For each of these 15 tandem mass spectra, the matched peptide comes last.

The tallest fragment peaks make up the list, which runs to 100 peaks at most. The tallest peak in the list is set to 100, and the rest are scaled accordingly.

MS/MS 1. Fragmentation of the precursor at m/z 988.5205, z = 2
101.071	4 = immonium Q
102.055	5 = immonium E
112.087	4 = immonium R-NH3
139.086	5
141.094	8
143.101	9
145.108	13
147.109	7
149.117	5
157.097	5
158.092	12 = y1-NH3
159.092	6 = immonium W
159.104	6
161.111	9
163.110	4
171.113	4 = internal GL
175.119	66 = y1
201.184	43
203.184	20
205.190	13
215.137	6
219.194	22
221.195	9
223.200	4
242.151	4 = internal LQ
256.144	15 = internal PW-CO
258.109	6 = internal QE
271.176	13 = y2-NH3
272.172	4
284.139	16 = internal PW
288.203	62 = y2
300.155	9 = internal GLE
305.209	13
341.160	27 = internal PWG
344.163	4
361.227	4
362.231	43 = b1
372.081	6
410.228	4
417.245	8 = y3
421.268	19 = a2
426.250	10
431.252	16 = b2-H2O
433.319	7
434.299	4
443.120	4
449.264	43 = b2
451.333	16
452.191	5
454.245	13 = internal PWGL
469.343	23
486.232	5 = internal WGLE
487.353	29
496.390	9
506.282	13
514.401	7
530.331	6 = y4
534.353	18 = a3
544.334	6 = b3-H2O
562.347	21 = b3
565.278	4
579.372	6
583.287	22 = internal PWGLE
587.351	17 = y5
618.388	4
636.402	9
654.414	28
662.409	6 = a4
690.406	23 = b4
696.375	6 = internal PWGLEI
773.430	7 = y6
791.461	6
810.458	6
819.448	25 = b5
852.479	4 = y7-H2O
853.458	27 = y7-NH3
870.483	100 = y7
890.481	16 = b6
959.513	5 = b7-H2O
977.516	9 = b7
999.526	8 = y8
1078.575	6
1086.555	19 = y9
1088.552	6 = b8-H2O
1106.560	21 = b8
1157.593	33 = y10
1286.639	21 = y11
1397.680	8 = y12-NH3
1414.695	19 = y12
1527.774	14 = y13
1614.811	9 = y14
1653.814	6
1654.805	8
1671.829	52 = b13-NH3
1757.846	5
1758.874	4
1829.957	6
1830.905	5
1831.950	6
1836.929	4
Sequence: [+304.2054]-GSLQEASEPWGLEIR
Confidence in the match: 0.99
Alternatives: nothing close
Mods: an iTRAQ 8-plex tag on the N-terminus
Matched intensity: 67%
Bond coverage: 14 of 14
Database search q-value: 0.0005

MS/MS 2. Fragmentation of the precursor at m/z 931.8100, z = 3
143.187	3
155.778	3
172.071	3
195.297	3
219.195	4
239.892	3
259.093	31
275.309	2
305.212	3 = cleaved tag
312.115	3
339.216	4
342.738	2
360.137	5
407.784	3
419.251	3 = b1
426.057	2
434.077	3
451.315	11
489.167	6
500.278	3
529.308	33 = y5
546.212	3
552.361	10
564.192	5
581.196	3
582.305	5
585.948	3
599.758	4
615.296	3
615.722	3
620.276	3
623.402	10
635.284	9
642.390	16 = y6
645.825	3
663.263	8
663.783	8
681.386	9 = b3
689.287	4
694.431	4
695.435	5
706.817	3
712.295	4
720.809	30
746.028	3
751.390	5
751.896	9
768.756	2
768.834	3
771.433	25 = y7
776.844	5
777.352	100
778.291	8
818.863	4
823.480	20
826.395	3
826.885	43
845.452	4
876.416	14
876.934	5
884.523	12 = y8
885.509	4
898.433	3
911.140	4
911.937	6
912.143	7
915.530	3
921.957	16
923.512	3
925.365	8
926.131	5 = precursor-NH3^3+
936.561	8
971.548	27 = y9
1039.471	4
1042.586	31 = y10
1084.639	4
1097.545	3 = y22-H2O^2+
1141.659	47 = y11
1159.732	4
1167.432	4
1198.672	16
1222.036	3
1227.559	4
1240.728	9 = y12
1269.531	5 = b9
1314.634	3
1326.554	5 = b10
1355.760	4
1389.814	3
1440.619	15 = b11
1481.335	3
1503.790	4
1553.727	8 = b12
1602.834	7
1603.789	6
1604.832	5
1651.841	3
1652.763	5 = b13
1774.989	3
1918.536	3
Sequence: [+304.2054]-NYVGDDDDAGNLVVASLELPGTVR
Confidence in the match: 0.99
Alternatives: nothing close
Mods: an iTRAQ 8-plex tag on the N-terminus
Matched intensity: 30%
Bond coverage: 13 of 23
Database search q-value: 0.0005

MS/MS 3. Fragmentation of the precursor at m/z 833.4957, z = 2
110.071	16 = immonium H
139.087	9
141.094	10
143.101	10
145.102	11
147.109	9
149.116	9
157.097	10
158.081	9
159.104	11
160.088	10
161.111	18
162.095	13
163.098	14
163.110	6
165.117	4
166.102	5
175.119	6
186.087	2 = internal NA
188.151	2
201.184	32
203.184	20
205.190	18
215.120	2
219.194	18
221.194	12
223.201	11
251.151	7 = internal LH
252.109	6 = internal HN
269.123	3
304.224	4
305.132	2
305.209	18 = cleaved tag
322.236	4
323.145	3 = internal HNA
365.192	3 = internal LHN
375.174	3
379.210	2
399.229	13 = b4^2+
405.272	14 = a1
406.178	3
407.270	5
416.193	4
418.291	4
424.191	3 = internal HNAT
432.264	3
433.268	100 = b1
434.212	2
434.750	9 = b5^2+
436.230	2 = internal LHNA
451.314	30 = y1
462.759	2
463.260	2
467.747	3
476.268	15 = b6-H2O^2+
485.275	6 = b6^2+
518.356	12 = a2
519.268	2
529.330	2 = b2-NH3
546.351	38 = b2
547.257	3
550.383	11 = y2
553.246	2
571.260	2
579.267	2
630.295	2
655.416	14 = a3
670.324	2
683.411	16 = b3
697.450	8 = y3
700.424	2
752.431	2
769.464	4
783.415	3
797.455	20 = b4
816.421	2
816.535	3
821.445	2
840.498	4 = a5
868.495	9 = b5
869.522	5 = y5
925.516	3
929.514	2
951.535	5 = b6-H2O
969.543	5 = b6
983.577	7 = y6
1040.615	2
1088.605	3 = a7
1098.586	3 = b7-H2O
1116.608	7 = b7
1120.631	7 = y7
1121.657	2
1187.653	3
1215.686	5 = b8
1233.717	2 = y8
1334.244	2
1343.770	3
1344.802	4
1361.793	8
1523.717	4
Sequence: [+304.2054]-QLHNATFVK[+304.2054]
Confidence in the match: 0.99
Alternatives: nothing close
Mods: an iTRAQ 8-plex tag on the N-terminus and an iTRAQ 8-plex tag on K9
Matched intensity: 52%
Bond coverage: 8 of 8
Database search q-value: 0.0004

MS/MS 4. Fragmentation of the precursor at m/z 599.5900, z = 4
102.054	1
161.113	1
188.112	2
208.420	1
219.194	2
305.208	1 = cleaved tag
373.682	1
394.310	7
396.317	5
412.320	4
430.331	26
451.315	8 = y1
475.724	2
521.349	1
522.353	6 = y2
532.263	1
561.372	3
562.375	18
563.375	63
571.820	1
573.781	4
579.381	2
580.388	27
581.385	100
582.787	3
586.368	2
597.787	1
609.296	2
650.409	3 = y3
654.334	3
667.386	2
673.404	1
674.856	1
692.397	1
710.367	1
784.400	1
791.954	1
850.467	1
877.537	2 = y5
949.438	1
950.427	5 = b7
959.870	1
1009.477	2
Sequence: [+304.2054]-ADADSADLTALAVNLQAK[+304.2054]
Confidence in the match: 0.90
Alternatives: nothing close
Mods: an iTRAQ 8-plex tag on the N-terminus and an iTRAQ 8-plex tag on K18
Matched intensity: 8%
Bond coverage: 5 of 17
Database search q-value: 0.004

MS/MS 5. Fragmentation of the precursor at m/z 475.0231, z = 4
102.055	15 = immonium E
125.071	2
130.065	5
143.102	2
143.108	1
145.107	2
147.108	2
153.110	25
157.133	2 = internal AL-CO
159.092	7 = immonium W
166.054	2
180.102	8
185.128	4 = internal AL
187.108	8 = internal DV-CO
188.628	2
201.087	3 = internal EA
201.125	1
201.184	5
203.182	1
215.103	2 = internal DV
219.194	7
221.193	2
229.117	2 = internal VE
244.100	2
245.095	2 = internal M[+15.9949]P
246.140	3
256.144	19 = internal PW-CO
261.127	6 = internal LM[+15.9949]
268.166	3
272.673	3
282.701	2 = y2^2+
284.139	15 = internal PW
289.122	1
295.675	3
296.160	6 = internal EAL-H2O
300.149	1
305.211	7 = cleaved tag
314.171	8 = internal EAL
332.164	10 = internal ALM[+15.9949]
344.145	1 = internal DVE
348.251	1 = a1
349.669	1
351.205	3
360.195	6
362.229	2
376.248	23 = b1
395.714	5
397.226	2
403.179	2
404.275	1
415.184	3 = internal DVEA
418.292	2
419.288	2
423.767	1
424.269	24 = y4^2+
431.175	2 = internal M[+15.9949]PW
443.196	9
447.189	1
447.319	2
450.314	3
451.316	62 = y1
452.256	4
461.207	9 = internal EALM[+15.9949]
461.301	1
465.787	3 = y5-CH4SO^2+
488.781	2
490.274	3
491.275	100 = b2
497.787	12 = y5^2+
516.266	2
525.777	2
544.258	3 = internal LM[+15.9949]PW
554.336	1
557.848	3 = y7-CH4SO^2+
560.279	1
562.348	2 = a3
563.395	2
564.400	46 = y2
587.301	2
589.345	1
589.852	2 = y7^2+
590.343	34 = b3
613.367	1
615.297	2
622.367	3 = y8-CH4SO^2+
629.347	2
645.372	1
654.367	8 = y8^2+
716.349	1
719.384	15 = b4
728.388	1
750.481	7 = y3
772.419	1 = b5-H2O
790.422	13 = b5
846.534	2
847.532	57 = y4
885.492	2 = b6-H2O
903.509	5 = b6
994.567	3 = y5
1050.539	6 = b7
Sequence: [+304.2054]-ADVEALM[+15.9949]PWLK[+304.2054]
Confidence in the match: 0.99
Alternatives: nothing close
Mods: an iTRAQ 8-plex tag on the N-terminus, oxidation on M7 and an iTRAQ 8-plex tag on K11
Matched intensity: 78%
Bond coverage: 10 of 10
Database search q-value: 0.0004

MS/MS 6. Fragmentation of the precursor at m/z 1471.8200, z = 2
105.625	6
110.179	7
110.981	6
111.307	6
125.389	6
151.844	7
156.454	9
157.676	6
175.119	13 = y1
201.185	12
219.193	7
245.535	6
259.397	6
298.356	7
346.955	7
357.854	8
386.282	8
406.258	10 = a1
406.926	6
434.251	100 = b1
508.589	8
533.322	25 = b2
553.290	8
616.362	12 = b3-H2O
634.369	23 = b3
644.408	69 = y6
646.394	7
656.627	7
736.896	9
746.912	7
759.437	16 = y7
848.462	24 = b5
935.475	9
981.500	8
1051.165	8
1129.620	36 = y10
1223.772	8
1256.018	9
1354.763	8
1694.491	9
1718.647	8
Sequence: [+304.2054]-EVTVDSIFAK[+304.2054]DEQIDVLGVTR
Confidence in the match: 0.90
Alternatives: nothing close
Mods: an iTRAQ 8-plex tag on the N-terminus and an iTRAQ 8-plex tag on K10
Matched intensity: 59%
Bond coverage: 8 of 20
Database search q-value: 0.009

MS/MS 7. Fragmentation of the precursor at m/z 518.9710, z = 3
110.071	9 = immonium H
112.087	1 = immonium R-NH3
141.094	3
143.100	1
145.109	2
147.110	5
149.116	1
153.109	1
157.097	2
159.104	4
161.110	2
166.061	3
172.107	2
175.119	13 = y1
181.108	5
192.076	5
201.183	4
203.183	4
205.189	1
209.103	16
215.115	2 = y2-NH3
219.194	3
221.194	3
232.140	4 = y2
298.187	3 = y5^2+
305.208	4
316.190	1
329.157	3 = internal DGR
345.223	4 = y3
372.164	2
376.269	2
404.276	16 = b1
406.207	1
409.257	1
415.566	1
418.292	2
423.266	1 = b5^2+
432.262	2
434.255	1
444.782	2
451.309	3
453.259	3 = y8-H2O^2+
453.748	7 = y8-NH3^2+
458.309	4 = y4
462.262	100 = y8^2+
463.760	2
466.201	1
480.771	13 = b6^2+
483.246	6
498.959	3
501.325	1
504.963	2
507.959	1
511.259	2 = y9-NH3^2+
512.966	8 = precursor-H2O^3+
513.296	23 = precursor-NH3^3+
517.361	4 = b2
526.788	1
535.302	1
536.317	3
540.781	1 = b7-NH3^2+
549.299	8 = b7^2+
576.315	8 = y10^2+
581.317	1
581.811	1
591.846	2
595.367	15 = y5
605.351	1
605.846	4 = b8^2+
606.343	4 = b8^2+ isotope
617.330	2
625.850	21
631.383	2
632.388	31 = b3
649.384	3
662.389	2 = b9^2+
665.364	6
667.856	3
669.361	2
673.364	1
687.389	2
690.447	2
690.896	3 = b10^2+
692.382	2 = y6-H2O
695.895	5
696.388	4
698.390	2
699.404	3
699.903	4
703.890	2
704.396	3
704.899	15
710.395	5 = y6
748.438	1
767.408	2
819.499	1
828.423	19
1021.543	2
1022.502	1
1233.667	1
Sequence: [+304.2054]-VIDGRDHLLGR
Confidence in the match: 0.99
Alternatives: nothing close
Mods: an iTRAQ 8-plex tag on the N-terminus
Matched intensity: 57%
Bond coverage: 9 of 10
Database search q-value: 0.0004

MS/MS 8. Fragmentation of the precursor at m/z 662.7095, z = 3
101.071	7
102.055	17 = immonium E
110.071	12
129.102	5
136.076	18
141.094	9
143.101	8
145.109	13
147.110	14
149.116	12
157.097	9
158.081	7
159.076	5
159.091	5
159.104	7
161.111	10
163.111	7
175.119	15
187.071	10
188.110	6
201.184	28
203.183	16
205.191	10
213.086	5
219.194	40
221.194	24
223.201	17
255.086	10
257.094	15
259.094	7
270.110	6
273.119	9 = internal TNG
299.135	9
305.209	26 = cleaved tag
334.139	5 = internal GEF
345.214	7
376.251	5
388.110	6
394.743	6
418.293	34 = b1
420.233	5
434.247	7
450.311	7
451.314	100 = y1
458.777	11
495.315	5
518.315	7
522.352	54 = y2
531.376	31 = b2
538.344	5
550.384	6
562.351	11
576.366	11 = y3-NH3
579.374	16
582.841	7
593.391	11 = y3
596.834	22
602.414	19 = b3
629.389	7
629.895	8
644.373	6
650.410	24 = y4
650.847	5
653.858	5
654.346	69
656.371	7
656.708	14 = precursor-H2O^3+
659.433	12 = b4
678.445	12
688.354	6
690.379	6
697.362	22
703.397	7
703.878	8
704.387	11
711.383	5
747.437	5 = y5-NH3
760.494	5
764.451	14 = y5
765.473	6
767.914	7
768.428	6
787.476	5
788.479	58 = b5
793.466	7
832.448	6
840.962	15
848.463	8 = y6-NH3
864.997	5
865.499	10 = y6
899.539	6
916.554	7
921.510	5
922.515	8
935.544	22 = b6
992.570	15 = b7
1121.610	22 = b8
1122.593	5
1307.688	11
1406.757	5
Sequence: [+304.2054]-LIAGEFGETNGAAK[+304.2054]
Confidence in the match: 0.99
Alternatives: nothing close
Mods: an iTRAQ 8-plex tag on the N-terminus and an iTRAQ 8-plex tag on K14
Matched intensity: 40%
Bond coverage: 13 of 13
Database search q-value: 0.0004

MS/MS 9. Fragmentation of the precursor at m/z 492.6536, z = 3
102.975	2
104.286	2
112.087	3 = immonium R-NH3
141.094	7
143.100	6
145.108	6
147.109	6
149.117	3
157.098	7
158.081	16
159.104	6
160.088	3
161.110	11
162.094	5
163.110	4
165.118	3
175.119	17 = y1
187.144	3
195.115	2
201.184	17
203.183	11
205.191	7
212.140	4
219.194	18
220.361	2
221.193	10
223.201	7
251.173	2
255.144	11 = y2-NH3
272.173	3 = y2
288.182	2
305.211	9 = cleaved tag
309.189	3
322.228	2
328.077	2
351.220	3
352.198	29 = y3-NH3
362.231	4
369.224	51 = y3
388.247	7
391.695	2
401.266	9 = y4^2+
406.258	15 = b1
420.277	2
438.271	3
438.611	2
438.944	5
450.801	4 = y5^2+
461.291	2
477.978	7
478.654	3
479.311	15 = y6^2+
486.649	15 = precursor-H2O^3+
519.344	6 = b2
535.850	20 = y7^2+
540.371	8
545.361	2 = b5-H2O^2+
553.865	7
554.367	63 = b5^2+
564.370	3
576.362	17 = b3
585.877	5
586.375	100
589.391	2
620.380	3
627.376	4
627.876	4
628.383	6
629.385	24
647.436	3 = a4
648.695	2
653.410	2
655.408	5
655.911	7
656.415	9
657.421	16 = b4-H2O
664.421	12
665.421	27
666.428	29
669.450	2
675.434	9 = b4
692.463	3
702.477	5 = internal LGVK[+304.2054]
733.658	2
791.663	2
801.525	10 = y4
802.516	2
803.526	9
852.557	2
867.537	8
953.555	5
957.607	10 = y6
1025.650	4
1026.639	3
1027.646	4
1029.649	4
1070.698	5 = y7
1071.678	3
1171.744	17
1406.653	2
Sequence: [+304.2054]-TLGVK[+304.2054]PPR
Confidence in the match: 0.99
Alternatives: nothing close
Mods: an iTRAQ 8-plex tag on the N-terminus and an iTRAQ 8-plex tag on K5
Matched intensity: 38%
Bond coverage: 7 of 7
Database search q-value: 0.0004

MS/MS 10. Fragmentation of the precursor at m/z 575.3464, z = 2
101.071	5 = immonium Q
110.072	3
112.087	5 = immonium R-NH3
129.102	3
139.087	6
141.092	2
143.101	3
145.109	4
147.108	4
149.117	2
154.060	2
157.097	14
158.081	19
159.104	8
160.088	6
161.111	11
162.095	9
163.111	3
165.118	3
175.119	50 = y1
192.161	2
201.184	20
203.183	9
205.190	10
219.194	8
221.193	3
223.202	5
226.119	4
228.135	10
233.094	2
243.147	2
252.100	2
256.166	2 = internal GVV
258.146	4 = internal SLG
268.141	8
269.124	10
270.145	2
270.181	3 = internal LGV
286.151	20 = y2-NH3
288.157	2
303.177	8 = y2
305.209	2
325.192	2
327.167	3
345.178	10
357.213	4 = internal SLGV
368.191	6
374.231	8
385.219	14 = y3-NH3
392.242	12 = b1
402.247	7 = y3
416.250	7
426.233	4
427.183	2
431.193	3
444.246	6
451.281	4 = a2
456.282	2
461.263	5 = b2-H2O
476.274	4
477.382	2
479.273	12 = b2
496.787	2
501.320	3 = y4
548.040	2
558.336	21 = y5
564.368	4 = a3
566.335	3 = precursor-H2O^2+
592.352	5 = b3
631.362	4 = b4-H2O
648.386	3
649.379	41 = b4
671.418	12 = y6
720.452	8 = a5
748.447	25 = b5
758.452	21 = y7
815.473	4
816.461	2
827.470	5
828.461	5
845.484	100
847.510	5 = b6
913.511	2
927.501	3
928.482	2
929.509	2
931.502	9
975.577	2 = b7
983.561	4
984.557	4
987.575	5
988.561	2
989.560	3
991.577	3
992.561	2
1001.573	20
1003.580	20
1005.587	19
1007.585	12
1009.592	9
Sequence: [+304.2054]-SSLGVVQR
Confidence in the match: 0.99
Alternatives: nothing close
Mods: an iTRAQ 8-plex tag on the N-terminus
Matched intensity: 38%
Bond coverage: 7 of 7
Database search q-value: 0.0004

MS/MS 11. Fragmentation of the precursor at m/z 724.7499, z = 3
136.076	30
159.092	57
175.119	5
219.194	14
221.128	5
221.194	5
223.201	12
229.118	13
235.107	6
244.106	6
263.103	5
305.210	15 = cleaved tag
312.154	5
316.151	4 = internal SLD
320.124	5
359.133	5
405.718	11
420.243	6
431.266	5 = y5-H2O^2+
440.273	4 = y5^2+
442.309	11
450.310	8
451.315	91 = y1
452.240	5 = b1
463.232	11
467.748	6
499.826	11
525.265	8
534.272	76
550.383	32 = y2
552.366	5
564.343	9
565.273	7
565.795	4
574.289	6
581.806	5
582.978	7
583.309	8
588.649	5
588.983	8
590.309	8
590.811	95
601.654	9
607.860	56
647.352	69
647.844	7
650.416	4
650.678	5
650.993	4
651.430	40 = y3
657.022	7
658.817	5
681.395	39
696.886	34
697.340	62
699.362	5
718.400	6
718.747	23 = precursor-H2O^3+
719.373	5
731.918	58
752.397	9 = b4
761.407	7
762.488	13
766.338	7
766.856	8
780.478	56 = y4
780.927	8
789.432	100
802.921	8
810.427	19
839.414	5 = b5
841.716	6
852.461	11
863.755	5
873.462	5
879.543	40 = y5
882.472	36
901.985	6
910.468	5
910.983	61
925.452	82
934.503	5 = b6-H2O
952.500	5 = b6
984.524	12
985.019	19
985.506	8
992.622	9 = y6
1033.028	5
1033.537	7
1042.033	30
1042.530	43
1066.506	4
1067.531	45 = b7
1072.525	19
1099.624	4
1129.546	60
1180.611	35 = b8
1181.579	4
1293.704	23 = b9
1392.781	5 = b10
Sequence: [+304.2054]-M[+15.9949]TAQSLDLLVETVK[+304.2054]
Confidence in the match: 0.99
Alternatives: nothing close
Mods: an iTRAQ 8-plex tag on the N-terminus, oxidation on M1 and an iTRAQ 8-plex tag on K14
Matched intensity: 24%
Bond coverage: 11 of 13
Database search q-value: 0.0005

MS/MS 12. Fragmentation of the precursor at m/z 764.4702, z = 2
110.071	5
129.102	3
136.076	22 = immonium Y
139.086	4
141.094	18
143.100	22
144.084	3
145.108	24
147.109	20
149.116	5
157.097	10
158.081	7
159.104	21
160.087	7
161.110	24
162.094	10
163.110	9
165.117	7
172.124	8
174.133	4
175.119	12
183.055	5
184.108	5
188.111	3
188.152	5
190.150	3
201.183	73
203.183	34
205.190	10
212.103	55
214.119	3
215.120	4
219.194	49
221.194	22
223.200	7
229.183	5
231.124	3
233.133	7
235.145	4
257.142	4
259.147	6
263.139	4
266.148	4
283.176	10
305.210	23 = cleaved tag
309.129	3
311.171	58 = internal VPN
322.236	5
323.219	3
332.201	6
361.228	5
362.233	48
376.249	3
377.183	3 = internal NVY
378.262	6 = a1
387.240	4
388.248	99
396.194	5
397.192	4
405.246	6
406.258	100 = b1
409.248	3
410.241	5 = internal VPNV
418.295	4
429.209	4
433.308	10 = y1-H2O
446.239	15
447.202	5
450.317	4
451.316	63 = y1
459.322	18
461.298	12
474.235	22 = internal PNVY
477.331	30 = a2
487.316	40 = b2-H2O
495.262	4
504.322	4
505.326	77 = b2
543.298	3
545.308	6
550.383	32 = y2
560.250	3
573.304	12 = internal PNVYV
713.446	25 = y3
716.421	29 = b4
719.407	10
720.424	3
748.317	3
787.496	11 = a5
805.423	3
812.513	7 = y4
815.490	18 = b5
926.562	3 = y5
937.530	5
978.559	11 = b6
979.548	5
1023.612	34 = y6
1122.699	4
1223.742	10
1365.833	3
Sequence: [+304.2054]-TVPNVYVK[+304.2054]
Confidence in the match: 0.99
Alternatives: nothing close
Mods: an iTRAQ 8-plex tag on the N-terminus and an iTRAQ 8-plex tag on K8
Matched intensity: 42%
Bond coverage: 7 of 7
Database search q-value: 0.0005

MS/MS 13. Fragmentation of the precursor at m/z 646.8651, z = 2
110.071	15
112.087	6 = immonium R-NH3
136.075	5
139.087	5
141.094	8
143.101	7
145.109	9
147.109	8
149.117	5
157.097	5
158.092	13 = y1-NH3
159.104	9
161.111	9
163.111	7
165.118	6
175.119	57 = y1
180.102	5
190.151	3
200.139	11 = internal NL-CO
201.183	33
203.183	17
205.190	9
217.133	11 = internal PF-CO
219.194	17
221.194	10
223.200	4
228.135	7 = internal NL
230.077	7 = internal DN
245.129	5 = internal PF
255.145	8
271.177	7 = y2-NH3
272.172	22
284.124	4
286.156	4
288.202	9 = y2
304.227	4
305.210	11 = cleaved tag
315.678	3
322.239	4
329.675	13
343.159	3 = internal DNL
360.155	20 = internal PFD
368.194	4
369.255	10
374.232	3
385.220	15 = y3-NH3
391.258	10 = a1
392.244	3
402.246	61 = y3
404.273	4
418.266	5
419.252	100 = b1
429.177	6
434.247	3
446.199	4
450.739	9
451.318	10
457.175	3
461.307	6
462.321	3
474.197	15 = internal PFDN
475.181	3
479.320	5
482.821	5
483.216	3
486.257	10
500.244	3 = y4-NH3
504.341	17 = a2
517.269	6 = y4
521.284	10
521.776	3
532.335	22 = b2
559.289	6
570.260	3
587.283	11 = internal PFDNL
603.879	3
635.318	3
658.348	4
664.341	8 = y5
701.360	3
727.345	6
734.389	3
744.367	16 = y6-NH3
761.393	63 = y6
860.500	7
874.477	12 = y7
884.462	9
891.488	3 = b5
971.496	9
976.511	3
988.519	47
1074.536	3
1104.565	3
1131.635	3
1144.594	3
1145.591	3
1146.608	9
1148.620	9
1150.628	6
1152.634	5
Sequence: [+304.2054]-NIPFDNLR
Confidence in the match: 0.99
Alternatives: nothing close
Mods: an iTRAQ 8-plex tag on the N-terminus
Matched intensity: 51%
Bond coverage: 7 of 7
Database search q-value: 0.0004

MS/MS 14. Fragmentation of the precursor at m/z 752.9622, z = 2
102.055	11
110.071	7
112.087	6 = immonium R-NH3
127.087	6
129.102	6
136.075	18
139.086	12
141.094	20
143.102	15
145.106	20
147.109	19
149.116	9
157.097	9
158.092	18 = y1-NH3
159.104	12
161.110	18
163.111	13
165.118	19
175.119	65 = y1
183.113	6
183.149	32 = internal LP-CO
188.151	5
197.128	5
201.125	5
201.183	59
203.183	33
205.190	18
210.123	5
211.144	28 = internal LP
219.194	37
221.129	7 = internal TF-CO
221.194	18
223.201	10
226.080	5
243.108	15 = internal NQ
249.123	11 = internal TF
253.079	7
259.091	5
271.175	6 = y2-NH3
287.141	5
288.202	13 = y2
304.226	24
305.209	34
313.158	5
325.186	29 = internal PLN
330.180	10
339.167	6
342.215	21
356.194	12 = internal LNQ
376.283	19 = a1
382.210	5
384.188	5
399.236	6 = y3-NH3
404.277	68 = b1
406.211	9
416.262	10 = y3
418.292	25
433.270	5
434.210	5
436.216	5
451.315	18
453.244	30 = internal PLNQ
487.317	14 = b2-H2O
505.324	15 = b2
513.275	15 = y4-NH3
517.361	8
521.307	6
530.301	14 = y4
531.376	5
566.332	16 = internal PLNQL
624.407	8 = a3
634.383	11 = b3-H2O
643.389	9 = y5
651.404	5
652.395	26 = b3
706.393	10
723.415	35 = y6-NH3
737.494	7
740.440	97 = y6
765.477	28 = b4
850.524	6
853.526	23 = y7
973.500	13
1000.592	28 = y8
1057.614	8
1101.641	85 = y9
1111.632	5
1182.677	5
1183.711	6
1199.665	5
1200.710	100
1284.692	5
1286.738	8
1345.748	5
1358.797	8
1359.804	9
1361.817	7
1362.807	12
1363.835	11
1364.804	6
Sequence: [+304.2054]-VTFLPLNQLR
Confidence in the match: 0.99
Alternatives: nothing close
Mods: an iTRAQ 8-plex tag on the N-terminus
Matched intensity: 48%
Bond coverage: 9 of 9
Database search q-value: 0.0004

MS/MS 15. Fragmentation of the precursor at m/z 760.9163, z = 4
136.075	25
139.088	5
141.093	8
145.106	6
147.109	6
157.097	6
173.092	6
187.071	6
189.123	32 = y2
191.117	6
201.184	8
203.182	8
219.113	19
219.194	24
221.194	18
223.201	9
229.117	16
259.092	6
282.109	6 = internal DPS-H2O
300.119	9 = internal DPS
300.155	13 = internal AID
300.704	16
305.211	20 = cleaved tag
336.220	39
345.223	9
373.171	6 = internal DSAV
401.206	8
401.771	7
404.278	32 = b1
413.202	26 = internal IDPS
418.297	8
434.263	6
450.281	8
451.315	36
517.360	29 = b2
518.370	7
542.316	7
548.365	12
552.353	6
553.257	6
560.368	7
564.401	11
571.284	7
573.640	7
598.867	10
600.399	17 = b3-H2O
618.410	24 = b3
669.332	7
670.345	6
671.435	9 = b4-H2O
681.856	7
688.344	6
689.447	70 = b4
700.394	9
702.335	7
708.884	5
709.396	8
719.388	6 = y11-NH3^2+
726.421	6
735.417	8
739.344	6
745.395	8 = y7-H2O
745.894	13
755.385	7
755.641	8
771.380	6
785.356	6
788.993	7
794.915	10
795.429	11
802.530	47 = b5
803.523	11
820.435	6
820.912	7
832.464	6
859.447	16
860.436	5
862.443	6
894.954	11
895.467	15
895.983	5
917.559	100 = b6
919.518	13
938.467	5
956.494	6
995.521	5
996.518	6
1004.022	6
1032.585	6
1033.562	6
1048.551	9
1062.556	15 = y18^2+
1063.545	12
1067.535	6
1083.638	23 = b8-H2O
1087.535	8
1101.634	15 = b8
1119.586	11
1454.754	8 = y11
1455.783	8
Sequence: [+304.2054]-VLTAIDPSIDSAVSDGK[+304.2054]QVEAFAV
Confidence in the match: 0.90
Alternatives: nothing close
Mods: an iTRAQ 8-plex tag on the N-terminus and an iTRAQ 8-plex tag on K17
Matched intensity: 41%
Bond coverage: 9 of 23
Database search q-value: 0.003

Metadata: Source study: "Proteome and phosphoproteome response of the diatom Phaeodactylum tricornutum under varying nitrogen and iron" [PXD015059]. Sample species: Phaeodactylum tricornutum. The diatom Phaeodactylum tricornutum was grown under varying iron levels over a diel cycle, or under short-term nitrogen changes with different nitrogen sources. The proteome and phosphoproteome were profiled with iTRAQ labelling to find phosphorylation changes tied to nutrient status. Protease used: trypsin. Data acquired on LTQ Orbitrap Velos.